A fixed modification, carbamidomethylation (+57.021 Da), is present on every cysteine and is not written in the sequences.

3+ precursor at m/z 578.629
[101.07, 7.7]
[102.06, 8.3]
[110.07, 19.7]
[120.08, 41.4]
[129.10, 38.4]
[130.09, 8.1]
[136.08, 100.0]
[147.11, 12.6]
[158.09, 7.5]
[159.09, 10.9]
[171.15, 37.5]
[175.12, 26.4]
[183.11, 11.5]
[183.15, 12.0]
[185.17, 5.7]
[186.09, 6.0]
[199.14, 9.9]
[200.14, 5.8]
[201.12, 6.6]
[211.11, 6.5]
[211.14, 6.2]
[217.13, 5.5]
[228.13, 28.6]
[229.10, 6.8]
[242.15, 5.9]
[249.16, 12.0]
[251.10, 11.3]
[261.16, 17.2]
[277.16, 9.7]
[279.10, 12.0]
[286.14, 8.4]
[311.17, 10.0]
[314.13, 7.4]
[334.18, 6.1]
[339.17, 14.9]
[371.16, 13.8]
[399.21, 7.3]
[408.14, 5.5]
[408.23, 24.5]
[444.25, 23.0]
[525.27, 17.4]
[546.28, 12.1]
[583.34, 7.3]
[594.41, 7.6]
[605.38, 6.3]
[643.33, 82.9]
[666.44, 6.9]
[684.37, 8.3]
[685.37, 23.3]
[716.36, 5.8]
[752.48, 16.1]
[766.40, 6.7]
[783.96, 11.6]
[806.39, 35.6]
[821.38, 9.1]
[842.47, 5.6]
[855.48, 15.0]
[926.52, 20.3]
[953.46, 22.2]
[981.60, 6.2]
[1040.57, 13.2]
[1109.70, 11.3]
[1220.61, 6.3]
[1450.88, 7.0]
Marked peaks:
Imm-Y: 136.08
y5+: 643.33
Imm-F: 120.08
a2+: 171.15
y6+: 806.39
y1+: 175.12
y7+: 953.46
Imm-H: 110.07
y4+: 546.28
PL-CO internal: 183.15
b2+: 199.14
y1-NH3+: 158.09
y3+: 399.21
y10+: 1220.61
PL internal: 211.14
Proposed peptides:
1. VVNNSGPLFYPFSHR (99%)
Modifications: none | Elemental formula: C81H116N22O21 | Monoisotopic mass: 1732.8685 Da | Matched intensity: 43% | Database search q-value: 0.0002 | Precursor neutral mass: 1732.865 Da

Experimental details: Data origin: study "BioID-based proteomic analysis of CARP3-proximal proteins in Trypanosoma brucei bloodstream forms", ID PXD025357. The sample derives from Trypanosoma brucei. Conditions of this sample: material: cells; time: bloodstream form. Proteins were subjected to digestion with trypsin. The peptides were measured on Q Exactive. The software merged each recognised isotope cluster into one peak at charge 1.